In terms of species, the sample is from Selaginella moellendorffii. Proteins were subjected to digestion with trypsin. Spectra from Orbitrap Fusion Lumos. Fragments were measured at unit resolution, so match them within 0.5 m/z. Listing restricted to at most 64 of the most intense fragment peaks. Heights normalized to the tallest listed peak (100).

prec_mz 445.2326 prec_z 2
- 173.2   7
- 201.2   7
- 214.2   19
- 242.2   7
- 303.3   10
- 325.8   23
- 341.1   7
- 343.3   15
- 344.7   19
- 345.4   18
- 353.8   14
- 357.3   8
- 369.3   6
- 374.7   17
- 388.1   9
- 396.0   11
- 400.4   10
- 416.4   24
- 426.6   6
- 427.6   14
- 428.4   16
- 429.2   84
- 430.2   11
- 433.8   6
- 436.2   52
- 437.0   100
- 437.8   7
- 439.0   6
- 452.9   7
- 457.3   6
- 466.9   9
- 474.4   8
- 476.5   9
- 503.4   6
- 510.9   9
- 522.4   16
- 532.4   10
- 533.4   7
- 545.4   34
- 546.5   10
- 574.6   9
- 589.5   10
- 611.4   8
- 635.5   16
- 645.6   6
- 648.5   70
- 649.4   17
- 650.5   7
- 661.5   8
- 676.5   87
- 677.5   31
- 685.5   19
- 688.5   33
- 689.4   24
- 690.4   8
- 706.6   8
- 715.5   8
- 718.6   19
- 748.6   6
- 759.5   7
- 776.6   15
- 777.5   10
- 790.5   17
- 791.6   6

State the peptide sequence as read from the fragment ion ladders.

Precursor m/z 445.2326, charge 2+, neutral mass 888.451 Da.

Beginning at water plus a proton (19.018), read the y ions from the C-terminus:
y2 303.3: +284.3 = a gap that fits F + H, or H + M(+15.99), or K/Q + R (order open)
y3 416.4: +113.1 = L/I
y4 545.4: +129.0 = E
y5 676.5: +131.1 = M
y6 790.5: +114.0 = N
From the last y ion to the whole peptide (MH+): 99.0 = V

b series, N-terminal residue first, counted from a proton (1.007):
b2 214.2: +213.2 = a gap that fits G + R, or N + V (order open)
b3 345.4: +131.2 = M
b4 474.4: +129.0 = E
b6 715.5: +241.1 = a gap that fits K/Q + L/I (order open)
Subtracting water and the last b ion from MH+: 155.9 = R

The complement of y 303.3 lies 128.3 from b 715.5: K/Q

The peptide VNMELQR is the match, with a theoretical mass of 888.449 Da. The mass differences alone cannot distinguish L from I or K from Q.

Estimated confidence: firm
Peak labels: 214.2 [b(2)] | 303.3 [y(2)] | 345.4 [b(3)] | 396.0 [y(6)++] | 416.4 [y(3)] | 436.2 [precursor-H2O++] | 457.3 [b(4)-NH3] | 474.4 [b(4)] | 545.4 [y(4)] | 546.5 [y(4) isotope] | 676.5 [y(5)] | 677.5 [y(5) isotope] | 715.5 [b(6)] | 790.5 [y(6)] | 791.6 [y(6) isotope]